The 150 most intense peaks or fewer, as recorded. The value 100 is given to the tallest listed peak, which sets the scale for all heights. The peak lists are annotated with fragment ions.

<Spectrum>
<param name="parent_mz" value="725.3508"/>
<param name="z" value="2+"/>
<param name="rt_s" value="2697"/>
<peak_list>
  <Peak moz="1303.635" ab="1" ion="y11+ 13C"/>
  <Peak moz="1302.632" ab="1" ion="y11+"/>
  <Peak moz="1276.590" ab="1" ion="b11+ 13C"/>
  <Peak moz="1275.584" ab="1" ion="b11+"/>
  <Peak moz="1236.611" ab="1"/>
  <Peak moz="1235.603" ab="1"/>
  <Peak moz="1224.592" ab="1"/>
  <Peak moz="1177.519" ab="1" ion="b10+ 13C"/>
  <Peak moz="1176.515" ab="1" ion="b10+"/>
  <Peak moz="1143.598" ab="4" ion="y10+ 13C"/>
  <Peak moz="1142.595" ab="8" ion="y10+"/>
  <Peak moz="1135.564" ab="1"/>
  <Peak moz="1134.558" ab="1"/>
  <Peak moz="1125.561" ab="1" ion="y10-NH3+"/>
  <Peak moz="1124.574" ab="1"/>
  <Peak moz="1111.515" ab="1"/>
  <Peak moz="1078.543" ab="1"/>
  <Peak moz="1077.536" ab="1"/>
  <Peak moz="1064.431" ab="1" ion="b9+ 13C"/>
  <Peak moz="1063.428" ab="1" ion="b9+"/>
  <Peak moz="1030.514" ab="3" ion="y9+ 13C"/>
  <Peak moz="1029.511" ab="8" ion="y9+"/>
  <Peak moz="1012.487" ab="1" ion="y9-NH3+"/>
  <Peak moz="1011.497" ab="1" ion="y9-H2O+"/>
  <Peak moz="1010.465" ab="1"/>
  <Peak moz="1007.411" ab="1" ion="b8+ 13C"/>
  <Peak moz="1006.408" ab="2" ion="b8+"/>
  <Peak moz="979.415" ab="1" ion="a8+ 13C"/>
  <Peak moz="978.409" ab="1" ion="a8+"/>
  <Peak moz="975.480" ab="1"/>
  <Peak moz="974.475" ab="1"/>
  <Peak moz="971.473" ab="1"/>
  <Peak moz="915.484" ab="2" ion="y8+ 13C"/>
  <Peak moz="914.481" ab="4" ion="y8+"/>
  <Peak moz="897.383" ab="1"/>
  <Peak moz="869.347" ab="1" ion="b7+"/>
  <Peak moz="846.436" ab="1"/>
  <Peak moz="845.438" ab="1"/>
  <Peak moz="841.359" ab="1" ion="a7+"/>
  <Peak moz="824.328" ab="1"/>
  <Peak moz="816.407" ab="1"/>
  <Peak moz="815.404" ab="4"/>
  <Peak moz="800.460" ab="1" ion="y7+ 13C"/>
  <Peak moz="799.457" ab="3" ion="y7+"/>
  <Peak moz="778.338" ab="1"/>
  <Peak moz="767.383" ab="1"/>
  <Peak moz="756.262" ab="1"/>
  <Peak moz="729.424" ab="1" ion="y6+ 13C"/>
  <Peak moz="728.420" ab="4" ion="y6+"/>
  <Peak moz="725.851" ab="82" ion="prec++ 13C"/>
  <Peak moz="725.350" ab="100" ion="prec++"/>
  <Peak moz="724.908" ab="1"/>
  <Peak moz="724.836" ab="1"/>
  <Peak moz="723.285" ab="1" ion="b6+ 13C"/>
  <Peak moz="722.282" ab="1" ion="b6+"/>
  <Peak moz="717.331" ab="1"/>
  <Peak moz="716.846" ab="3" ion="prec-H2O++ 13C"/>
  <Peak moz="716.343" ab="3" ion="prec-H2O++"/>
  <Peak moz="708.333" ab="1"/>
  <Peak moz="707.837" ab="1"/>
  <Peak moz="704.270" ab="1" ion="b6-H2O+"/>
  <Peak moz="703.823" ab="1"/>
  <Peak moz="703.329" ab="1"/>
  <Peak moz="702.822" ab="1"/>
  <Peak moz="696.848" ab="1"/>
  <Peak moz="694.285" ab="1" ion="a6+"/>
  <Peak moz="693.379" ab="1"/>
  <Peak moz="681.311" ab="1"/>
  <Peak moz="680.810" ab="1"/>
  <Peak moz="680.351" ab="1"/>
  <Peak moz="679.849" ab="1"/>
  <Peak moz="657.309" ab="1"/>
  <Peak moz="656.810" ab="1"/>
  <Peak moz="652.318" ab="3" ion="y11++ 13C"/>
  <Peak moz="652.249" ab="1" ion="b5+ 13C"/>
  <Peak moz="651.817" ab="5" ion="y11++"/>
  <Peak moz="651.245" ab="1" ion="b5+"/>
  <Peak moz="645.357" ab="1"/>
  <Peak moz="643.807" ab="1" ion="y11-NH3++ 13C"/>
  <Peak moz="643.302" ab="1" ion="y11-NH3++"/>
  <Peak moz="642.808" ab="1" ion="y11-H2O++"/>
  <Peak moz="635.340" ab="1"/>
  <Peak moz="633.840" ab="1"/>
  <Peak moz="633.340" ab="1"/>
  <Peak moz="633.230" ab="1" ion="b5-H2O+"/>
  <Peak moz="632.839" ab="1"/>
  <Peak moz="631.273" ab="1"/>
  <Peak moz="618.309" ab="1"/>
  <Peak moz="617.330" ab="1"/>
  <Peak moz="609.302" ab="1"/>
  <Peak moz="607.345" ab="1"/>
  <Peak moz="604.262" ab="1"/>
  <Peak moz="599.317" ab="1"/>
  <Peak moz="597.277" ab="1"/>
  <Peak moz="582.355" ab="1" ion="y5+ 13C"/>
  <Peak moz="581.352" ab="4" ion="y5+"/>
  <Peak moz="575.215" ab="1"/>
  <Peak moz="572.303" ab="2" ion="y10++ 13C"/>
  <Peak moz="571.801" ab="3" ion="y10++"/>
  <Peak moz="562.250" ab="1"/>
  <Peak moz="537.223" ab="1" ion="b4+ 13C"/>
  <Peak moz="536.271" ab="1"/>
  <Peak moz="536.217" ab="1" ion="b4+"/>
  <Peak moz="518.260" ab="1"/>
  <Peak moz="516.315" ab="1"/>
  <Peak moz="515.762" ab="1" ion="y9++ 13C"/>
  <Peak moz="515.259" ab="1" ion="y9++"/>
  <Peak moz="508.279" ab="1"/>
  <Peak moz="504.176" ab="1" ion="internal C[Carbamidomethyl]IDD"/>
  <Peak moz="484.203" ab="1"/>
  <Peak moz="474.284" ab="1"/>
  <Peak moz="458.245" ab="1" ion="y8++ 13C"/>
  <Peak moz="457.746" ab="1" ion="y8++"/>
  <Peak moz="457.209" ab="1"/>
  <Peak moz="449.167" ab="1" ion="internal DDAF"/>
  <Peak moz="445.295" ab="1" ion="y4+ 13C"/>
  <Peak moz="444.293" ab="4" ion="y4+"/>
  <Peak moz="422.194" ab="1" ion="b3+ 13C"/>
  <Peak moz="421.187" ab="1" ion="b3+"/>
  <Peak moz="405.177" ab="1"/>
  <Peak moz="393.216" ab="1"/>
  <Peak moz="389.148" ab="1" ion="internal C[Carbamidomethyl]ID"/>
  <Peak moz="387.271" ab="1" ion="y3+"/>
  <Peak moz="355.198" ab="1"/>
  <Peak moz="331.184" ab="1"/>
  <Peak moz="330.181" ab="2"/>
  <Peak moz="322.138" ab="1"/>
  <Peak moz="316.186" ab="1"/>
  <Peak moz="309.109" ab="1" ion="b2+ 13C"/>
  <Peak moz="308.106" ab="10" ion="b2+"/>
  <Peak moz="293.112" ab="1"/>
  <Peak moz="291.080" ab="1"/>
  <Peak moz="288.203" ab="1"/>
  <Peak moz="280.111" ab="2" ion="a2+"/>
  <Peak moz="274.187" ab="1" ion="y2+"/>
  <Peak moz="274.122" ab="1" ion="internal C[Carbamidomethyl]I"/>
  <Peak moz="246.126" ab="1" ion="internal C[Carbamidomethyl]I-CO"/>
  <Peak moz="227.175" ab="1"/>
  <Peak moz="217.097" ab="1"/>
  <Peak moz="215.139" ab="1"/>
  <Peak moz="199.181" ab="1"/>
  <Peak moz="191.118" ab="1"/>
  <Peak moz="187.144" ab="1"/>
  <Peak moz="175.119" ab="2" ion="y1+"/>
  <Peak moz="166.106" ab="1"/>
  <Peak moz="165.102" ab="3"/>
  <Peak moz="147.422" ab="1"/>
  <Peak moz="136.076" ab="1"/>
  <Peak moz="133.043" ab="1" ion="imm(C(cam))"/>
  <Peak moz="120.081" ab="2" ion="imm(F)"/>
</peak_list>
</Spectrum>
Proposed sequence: FC[Carbamidomethyl]IDDAFHGLVR
Probability: 0.99
Modified residues: carbamidomethylation on C2
Matched intensity: 90%
Measured neutral mass: 1448.687 Da
Order not fixed by the main ion series: none

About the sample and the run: The sample: run type: standard. The fragmentation method was HCD. No biological sample was used; the peptides were synthesised.